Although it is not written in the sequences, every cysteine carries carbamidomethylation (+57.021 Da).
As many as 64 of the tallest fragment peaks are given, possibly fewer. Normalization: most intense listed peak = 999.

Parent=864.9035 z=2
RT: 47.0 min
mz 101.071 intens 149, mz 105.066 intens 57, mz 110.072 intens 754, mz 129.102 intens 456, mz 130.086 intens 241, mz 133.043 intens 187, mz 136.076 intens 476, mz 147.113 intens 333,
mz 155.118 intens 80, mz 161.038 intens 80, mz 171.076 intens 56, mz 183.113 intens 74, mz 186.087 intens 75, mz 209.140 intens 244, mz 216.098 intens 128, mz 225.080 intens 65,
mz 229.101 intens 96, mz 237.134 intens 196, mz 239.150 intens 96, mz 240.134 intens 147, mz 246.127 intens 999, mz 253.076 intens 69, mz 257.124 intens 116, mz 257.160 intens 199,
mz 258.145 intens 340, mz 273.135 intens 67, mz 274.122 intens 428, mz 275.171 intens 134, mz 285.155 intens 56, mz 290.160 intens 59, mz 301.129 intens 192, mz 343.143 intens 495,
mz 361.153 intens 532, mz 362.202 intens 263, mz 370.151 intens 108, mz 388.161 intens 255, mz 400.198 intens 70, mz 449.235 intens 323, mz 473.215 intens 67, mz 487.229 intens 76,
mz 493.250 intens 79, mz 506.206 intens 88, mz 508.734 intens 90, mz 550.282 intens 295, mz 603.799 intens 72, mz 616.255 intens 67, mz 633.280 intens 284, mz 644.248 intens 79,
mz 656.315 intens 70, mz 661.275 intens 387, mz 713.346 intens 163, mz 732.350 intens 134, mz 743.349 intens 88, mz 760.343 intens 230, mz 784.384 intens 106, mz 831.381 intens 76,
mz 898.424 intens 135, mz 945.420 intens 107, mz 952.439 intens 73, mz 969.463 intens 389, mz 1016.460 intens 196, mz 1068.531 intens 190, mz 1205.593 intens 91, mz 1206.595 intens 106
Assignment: CLSYHVANAYTSSQK
How sure: confident
Calculated monoisotopic mass: 1727.7937 Da; Error: -0.7 ppm; Bonds covered: 13 of 14; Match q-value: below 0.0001; Protein match: Torsin-1A-interacting protein 2 (Tor1aip2, Q8BYU6); Position in protein: 342-356; Protein's organism: Mus musculus; Order not shown by the fragments: C1-L2
Labelled peaks:
mz 101.071 intens 149 (imm(Q)), mz 105.066 intens 57 (unassigned), mz 110.072 intens 754 (imm(H)), mz 129.102 intens 456 (y1-H2O), mz 130.086 intens 241 (y1-NH3), mz 133.043 intens 187 (a1), mz 136.076 intens 476 (imm(Y)), mz 147.113 intens 333 (y1),
mz 155.118 intens 80 (unassigned), mz 161.038 intens 80 (unassigned), mz 171.076 intens 56 (unassigned), mz 183.113 intens 74 (unassigned), mz 186.087 intens 75 (internal-AN), mz 209.140 intens 244 (internal-HV-CO), mz 216.098 intens 128 (internal-SQ), mz 225.080 intens 65 (unassigned),
mz 229.101 intens 96 (unassigned), mz 237.134 intens 196 (internal-HV), mz 239.150 intens 96 (unassigned), mz 240.134 intens 147 (unassigned), mz 246.127 intens 999 (a2), mz 253.076 intens 69 (unassigned), mz 257.124 intens 116 (internal-ANA), mz 257.160 intens 199 (y2-H2O),
mz 258.145 intens 340 (y2-NH3), mz 273.135 intens 67 (internal-YH-CO), mz 274.122 intens 428 (b2), mz 275.171 intens 134 (y2), mz 285.155 intens 56 (internal-VAN), mz 290.160 intens 59 (unassigned), mz 301.129 intens 192 (internal-YH), mz 343.143 intens 495 (b3-H2O),
mz 361.153 intens 532 (b3), mz 362.202 intens 263 (y3), mz 370.151 intens 108 (internal-SYH-H2O), mz 388.161 intens 255 (internal-SYH), mz 400.198 intens 70 (internal-YHV), mz 449.235 intens 323 (y4), mz 473.215 intens 67 (b8^2), mz 487.229 intens 76 (internal-SYHV),
mz 493.250 intens 79 (unassigned), mz 506.206 intens 88 (b4-H2O), mz 508.734 intens 90 (b9^2), mz 550.282 intens 295 (y5), mz 603.799 intens 72 (unassigned), mz 616.255 intens 67 (unassigned), mz 633.280 intens 284 (a5), mz 644.248 intens 79 (unassigned),
mz 656.315 intens 70 (unassigned), mz 661.275 intens 387 (b5), mz 713.346 intens 163 (y6), mz 732.350 intens 134 (a6), mz 743.349 intens 88 (unassigned), mz 760.343 intens 230 (b6), mz 784.384 intens 106 (y7), mz 831.381 intens 76 (b7),
mz 898.424 intens 135 (y8), mz 945.420 intens 107 (b8), mz 952.439 intens 73 (y9-NH3), mz 969.463 intens 389 (y9), mz 1016.460 intens 196 (b9), mz 1068.531 intens 190 (y10), mz 1205.593 intens 91 (y11), mz 1206.595 intens 106 (y11 iso1)

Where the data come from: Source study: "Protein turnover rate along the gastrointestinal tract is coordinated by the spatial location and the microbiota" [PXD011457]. organism=Mus musculus. The sample: fraction: SAX fraction pH 11. The digestion used trypsin. Fragmentation used: HCD.